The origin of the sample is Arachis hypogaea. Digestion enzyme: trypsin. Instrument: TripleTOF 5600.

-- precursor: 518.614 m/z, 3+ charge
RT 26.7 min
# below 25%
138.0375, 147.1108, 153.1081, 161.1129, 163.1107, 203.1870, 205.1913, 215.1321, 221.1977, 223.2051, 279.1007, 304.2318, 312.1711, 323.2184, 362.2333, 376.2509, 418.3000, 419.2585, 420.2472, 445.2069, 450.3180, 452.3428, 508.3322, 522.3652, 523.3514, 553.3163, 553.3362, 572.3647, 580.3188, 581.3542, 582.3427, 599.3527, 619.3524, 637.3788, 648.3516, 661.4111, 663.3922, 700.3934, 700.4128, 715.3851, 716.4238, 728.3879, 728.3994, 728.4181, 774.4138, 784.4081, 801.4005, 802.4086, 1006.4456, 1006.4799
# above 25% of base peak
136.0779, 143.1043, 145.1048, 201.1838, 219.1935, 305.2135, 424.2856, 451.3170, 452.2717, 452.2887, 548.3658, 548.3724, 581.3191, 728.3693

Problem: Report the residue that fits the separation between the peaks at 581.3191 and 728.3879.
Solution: A difference of 147.0688 is observed; it matches phenylalanine (F), residue mass 147.0684.

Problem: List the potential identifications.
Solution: (itraq8)-FEFYDPK(itraq8)
P(correct): 99%
Alternative assignments: n/a

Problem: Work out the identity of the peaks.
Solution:
- Imm-Y, 136.0779
- y1, 451.3170
- b2, 581.3191
- cleaved tag, 305.2135
- a1, 424.2856
- y2, 548.3724
- b1, 452.2887
- a3, 700.3934
- b5, 1006.4799
- y3, 663.3922
- a2, 553.3362
- b3, 728.3879

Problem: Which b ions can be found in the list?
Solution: b1, b2, b3 and b5.

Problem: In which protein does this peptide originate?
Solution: Glucose-1-phosphate adenylyltransferase (Ahy_B06g086143, A0A444YWV4), residues 376 to 382 (other genes whose proteins hold it: 4).